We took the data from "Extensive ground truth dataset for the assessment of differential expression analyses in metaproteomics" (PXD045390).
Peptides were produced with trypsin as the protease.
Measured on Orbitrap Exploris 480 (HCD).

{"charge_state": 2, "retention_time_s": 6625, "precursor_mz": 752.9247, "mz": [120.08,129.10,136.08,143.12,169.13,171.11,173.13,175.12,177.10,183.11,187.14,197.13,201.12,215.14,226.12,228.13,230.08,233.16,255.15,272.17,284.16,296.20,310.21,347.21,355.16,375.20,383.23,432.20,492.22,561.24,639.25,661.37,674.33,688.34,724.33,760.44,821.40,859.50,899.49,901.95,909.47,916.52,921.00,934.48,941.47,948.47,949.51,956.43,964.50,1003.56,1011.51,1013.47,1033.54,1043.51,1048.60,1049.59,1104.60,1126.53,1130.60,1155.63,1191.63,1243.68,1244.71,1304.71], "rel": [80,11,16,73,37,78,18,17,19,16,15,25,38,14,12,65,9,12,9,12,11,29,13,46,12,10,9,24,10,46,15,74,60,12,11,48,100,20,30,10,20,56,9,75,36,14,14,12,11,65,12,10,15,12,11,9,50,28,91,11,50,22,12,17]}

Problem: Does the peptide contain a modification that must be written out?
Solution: None to report.

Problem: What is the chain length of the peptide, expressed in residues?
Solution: The peptide is 14 residues long.

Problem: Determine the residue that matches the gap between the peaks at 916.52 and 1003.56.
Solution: The two peaks differ by 87.04; this matches serine (S), residue mass 87.03.

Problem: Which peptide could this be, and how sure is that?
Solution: VTLSTSGVVPEIFR
Confidence in the match: secure

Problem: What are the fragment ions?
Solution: 175.12 [y1], 661.37 [y5], 760.44 [y6], 859.50 [y7], 916.52 [y8], 1003.56 [y9], 1104.60 [y10], 1191.63 [y11], 1304.71 [y12], 201.12 [b2], 899.49 [y8-17], 183.11 [b2-18], 296.20 [b3-18], 383.23 [b4-18], 173.13 [a2], 120.08 [immonium F]
Looks chimeric with: VAGFPQEHM(ox)LPVLFIEC(cam)PR [z=3] - 171.11 [b2], 228.13 [b3], 272.17 [y2], 375.20 [b4], 432.20 [y3], 561.24 [y4], 674.33 [y5], 821.40 [y6], 934.48 [y7], 1126.53 [b10], 1130.60 [y9], 1243.68 [y10]